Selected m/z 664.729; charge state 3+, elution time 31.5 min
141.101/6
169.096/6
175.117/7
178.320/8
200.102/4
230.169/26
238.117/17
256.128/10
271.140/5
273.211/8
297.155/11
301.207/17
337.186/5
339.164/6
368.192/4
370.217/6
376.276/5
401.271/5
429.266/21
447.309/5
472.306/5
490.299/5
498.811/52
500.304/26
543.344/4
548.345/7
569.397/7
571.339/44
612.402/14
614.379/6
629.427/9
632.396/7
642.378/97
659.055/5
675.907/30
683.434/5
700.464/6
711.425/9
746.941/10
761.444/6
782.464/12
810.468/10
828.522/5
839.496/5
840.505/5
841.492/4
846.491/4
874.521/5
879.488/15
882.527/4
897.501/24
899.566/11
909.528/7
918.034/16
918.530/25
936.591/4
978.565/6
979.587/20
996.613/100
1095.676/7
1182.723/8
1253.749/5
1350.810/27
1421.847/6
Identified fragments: y1 +R (175.117) | y3 +PK[TMT6plex] (629.427) | y4 +A (700.464) | y5 +Q (828.522) | y6 +A (899.566) | y7 +P (996.613) | y7++ (498.811) | y8 +V (1095.676) | y8++ (548.345) | y9 +S (1182.723) | y10 +A (1253.749) | y11 +P (1350.810) | y11++ (675.907) | y12 +A (1421.847) | y12++ (711.425) | y13++ +A (746.941) | y14++ +A (782.464) | y15++ +Q (846.491) | b1 +[TMT6plex]-A (301.207) | b2 +Q (429.266) | b3 +A (500.304) | b4 +A (571.339) | b5 +A (642.378) | b7 +PA (810.468) | b8 +S (897.501) | b15++ (909.528) | y3-NH3 (612.402) | y4-NH3 (683.434) | y6-NH3 (882.527) | y7-NH3 (979.587) | y7-NH3++ (490.299) | b8-H2O (879.488) | b9-H2O (978.565) | a1 (273.211) | a2 (401.271) | a3 (472.306) | a4 (543.344) | a5 (614.379) | prec-NH3+++ (659.055) | internal-AP-CO (141.101) | internal-AP (169.096) | internal-QA (200.102) | internal-PAS-H2O (238.117) | internal-PAS (256.128) | internal-QAA (271.140) | internal-PAQ (297.155) | internal-PAQA (368.192) | whole tag (230.169)
Best match: [TMT6plex]-AQAAAPASVPAQAPK[TMT6plex]R
P(correct): 99%
Mods: a TMT 6/10/11-plex tag on the N-terminus and a TMT 6/10/11-plex tag on K15
Calculated monoisotopic mass: 1991.1682 Da
Matched intensity: 86%
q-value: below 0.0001
Source protein: Large ribosomal subunit protein eL29 (RPL29, P47914)
Taxon: Homo sapiens
Neutral mass: 1991.165 Da
Order not fixed by the main ion series: P14-K15

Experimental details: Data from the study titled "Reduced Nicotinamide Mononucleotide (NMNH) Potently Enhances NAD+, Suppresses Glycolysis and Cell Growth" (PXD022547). Sample: Homo sapiens. Recorded for this sample: material: cultured cells. Digestion: trypsin. Mass spectrometer Orbitrap Fusion Lumos, fragmentation HCD.